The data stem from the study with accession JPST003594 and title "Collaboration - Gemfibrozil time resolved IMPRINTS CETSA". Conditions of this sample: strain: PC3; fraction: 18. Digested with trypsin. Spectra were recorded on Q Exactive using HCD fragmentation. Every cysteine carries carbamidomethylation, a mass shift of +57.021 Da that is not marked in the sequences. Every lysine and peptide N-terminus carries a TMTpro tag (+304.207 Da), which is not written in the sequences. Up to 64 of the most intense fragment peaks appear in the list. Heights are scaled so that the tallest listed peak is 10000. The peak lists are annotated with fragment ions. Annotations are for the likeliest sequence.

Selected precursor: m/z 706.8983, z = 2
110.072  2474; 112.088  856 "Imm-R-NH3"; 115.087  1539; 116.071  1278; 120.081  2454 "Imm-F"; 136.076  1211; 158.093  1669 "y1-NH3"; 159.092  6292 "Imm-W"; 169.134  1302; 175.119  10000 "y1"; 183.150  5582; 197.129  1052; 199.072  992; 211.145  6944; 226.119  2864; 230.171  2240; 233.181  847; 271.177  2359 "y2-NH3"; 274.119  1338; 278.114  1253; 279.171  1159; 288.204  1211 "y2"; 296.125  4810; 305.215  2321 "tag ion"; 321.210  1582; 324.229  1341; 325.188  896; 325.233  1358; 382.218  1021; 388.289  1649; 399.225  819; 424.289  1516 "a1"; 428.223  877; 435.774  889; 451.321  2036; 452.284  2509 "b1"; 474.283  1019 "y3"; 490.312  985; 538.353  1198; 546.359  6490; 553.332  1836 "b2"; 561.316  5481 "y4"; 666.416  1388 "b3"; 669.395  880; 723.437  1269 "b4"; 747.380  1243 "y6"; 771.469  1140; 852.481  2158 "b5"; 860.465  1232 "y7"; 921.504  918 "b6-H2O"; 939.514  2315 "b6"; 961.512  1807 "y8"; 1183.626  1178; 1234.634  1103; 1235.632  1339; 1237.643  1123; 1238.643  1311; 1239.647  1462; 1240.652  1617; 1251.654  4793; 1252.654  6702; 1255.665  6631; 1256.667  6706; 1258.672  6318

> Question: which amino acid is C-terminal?
The residue is arginine (R).

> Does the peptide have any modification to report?
The answer is no.

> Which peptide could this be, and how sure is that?
FTLGESWLR 99%

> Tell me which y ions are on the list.
y1, y2, y3, y4, y6, y7 and y8.

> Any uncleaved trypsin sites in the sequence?
No missed cleavages.

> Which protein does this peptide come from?
Prostate-associated microseminoprotein (MSMP, Q1L6U9), residues 53 to 61.